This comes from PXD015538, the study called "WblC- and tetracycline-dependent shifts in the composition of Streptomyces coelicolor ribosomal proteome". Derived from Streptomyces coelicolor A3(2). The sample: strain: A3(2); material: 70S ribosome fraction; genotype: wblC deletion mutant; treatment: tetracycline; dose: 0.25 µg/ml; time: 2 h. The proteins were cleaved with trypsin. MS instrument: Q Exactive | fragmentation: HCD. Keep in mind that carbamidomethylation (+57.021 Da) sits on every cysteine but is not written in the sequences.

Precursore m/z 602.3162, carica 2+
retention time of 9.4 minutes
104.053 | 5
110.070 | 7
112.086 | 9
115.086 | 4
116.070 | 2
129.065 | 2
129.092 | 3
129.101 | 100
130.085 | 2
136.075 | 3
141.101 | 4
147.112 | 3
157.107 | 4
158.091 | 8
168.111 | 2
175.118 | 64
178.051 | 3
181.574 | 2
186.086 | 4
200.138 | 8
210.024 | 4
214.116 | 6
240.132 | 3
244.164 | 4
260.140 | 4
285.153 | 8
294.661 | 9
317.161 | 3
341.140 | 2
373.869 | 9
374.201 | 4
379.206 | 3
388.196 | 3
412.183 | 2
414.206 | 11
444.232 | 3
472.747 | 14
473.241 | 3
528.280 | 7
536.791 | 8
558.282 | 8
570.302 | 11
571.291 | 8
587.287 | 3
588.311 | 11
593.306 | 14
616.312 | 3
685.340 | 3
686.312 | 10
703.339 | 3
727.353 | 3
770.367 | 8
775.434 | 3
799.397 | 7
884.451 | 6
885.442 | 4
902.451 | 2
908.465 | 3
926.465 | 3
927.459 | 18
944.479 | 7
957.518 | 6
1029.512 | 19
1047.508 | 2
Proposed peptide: MKGAIDAARDR
Match probability: 99%
Modified residues: none; Calculated mass: 1202.6190 Da; Intensity explained: 52%; Bond coverage: 7 of 10; Protein: Phosphoglycerate mutase (SCO4470, Q9F2R9); Residues the ladder does not order: A7-D10
Annotation:
- 104.053: M immonium
- 112.086: R-NH3 immonium
- 129.065: internal GA
- 157.107: y1-H2O
- 158.091: y1-NH3
- 175.118: y1
- 260.140: b2
- 294.661: y5²⁺
- 317.161: b3
- 388.196: b4
- 414.206: internal DAAR
- 444.232: y8²⁺
- 472.747: y9²⁺
- 528.280: y10-NH3²⁺
- 536.791: y10²⁺
- 570.302: y5-H2O
- 571.291: y5-NH3
- 588.311: y5
- 593.306: parent-H2O²⁺
- 616.312: b6
- 685.340: y6-H2O
- 686.312: y6-NH3
- 703.339: y6
- 799.397: y7-NH3
- 926.465: y9-H2O
- 927.459: y9-NH3
- 944.479: y9
- 1029.512: b10